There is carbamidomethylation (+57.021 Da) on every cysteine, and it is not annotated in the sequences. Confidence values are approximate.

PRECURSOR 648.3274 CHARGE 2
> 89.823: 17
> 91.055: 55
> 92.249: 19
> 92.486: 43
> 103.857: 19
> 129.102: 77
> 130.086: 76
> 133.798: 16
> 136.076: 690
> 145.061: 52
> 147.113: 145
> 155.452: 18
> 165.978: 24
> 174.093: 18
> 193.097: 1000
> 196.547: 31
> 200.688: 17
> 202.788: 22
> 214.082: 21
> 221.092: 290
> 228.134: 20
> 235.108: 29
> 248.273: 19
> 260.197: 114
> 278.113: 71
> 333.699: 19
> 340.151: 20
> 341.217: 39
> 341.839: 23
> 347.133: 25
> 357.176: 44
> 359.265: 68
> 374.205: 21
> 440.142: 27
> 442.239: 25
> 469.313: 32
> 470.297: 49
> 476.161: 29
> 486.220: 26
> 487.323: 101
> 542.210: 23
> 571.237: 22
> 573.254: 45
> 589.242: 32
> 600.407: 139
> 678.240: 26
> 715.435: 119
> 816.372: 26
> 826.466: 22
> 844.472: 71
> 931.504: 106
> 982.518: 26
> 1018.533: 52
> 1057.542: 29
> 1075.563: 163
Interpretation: GYGSSEDIQVLK
Certainty: very strong
Alternatives: none found
Precursor error: -0.2 ppm
Explained intensity: 84%
Bond coverage: 10 of 11
Observed mass: 1294.640 Da
Residues the ladder does not order: G1-Y2
Assigned peaks: 193.097 -> a2; 136.076 -> imm Y; 221.092 -> b2; 1075.563 -> y10; 147.113 -> y1; 600.407 -> y5; 715.435 -> y6; 260.197 -> y2; 931.504 -> y8; 487.323 -> y4; 129.102 -> y1-H2O; 130.086 -> y1-NH3; 844.472 -> y7; 278.113 -> b3; 359.265 -> y3; 145.061 -> int GS; 1018.533 -> y9; 470.297 -> y4-NH3; 357.176 -> int DIQ; 341.217 -> int IQV; 469.313 -> y4-H2O; 1057.542 -> y10-H2O; 486.220 -> int EDIQ; 678.240 -> b7-H2O; 347.133 -> b4-H2O; 826.466 -> y7-H2O; 228.134 -> int QV

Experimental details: The specimen is from Sparus aurata. Experimental condition: material: liver; trial: hypoxia; time: 48 h. The protein sample was treated with trypsin for digestion. Instrument used: Q Exactive.